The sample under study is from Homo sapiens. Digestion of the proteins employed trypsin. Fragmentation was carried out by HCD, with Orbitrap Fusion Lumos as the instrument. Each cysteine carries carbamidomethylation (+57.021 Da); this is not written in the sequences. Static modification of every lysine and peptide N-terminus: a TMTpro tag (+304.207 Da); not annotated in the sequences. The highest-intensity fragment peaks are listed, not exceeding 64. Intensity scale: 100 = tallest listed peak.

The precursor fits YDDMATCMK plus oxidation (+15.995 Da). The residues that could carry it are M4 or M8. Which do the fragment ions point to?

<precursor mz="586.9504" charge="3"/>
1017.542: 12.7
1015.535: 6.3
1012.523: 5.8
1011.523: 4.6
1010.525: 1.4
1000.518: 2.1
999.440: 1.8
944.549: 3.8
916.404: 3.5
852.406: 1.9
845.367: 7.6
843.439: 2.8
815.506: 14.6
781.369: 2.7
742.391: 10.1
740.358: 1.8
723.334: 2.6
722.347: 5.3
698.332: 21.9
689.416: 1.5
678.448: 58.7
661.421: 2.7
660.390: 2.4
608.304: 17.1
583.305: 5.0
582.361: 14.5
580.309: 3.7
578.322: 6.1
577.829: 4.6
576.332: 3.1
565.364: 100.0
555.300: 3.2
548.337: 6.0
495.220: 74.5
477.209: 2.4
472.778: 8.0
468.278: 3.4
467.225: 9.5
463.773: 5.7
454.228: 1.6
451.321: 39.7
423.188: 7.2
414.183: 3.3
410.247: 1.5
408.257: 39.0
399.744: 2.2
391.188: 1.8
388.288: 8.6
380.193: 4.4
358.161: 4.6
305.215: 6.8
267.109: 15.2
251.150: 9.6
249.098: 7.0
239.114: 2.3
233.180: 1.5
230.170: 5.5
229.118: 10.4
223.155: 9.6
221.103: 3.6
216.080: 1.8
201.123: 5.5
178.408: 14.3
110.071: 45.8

Ion(s) y2 at 582.361, y3 at 742.391 and b4 at 845.367: match for M4, no match for M8. Site: M4. Peptide: YDDM(+15.99)ATCMK.

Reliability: secure, 99%
Annotation:
451.321,y1
582.361,y2
742.391,y3
843.439,y4
468.278,b1
583.305,b2
698.332,b3
845.367,b4
916.404,b5
781.369,b4-CH4SO
852.406,b5-CH4SO
999.440,b6-H2O
305.215,intact tag